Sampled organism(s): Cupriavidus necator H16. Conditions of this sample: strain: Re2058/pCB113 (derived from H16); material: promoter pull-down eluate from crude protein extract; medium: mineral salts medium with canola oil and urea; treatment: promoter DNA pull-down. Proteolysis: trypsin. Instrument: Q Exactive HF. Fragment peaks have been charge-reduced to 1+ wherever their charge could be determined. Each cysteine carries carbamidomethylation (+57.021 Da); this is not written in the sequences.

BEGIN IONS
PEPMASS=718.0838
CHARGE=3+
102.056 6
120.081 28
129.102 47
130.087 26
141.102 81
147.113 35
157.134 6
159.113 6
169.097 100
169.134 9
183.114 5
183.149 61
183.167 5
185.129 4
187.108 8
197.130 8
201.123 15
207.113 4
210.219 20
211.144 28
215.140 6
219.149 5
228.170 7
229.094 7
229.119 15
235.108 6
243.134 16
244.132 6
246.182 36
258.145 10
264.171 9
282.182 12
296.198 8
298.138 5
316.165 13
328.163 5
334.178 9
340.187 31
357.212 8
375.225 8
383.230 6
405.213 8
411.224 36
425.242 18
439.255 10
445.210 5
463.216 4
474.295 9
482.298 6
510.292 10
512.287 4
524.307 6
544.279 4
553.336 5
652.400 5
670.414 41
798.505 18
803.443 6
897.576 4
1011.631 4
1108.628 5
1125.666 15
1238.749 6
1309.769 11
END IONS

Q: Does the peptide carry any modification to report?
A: None.

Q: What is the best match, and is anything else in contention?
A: APIEVFSVAINNVKPVVEVK, probability 99%

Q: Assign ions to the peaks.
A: y1 +K = 147.113; y2 +V = 246.182; y3 +E = 375.225; y4 +V = 474.295; y6 +PV = 670.414; y7 +K = 798.505; y8 +V = 897.576; y9 +N = 1011.631; y10 +N = 1125.666; y11 +I = 1238.749; b2 +AP = 169.097; b3 +I = 282.182; b4 +E = 411.224; b5 +V = 510.292; y1-H2O = 129.102; y1-NH3 = 130.087; y2-H2O = 228.170; y3-H2O = 357.212; y6-H2O = 652.400; y10-NH3 = 1108.628; b3-H2O = 264.171; a2 = 141.102; a4 = 383.230; a5 = 482.298; int(AI-CO) = 157.134; int(SV-CO) = 159.113; int(PV-CO) = 169.134; int(PI-CO) = 183.149; int(AI) = 185.129; int(SV) = 187.108; int(PV) = 197.130; int(EV-CO) = 201.123; int(FS-CO) = 207.113; int(PI) = 211.144; int(IE-CO) = 215.140; int(NN) = 229.094; int(EV) = 229.119; int(FS) = 235.108; int(IE) = 243.134; int(SVA) = 258.145; int(PVV) = 296.198; int(VFS-H2O) = 316.165; int(NNV) = 328.163; int(VFS) = 334.178; int(PIE) = 340.187; int(FSVA) = 405.213; int(PVVE) = 425.242; int(PIEV) = 439.255; int(EVFS) = 463.216; int(PVVEV) = 524.307; imm. E = 102.056; imm. F = 120.081

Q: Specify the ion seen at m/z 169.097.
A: You are looking at b2 at m/z 169.097, which corresponds to the first 2 residues (AP), charge 1+.